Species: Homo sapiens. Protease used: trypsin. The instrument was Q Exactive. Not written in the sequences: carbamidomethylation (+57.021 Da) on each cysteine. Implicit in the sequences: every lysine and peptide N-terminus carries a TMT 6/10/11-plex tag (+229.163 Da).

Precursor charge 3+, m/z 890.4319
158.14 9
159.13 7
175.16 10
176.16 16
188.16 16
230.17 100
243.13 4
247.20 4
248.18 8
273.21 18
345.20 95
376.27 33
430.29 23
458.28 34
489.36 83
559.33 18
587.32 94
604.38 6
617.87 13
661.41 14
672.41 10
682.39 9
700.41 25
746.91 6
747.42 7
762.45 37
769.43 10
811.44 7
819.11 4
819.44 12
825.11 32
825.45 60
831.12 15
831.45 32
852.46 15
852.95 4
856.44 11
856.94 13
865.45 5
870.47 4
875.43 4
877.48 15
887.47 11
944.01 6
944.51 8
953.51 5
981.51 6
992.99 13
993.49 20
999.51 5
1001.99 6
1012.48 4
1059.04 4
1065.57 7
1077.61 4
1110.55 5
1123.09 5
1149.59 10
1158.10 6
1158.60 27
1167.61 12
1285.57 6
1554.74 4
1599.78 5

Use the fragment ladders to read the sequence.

From precursor m/z 890.4319 and charge 3+, the neutral mass comes to 2668.274 Da.

y series read C-terminus first; origin at water plus a proton (19.018):
y1 376.27: +357.25 = K(+229.16)
y2 489.36: +113.09 = L/I
y3 604.38: +115.02 = D
y4 661.41: +57.03 = G
y5 762.45: +101.04 = T
y6 877.48: +115.03 = D
Between the last y ion and the whole peptide (MH+): 1791.80 = a stretch of undetermined residues

b-ion ladder, read starting at the N-terminus, from a single proton (1.007):
b1 345.20: +344.19 = D with the terminal +229.16
b2 458.28: +113.08 = L/I
b3 587.32: +129.04 = E
b4 700.41: +113.09 = L/I

From b 700.41, y 877.48 and the neutral mass: 1092.40 = a stretch of undetermined residues

Combined: DLEL{1092.40}DTGDLK. These steps give only the mass of each gap. Mass does not tell L from I, so L stands for either.

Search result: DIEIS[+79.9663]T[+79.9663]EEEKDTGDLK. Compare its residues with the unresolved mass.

S[+79.9663]T[+79.9663]EEEK[+229.1629] weighs 1092.398, for the gap of 1092.40.
Its calculated mass is 2668.274 Da, and the precursor gives 2668.274.

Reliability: confident
Matched peaks: tag ion (230.17), b1 (345.20), b3 (587.32), y2 (489.36), y5 (762.45), b2 (458.28), y1 (376.27), b4 (700.41), a2 (430.29), y13-H3PO4++ M+1 (993.49), a3 (559.33), y6 (877.48), y4 (661.41), y7++ (617.87), y13-H3PO4++ (992.99), b5-H3PO4 (769.43), a4 (672.41), y8++ (682.39), y10++ (811.44), y9++ M+1 (747.42), y3 (604.38), y9++ (746.91), y11-H3PO4++ (852.95), internal-IE (243.13)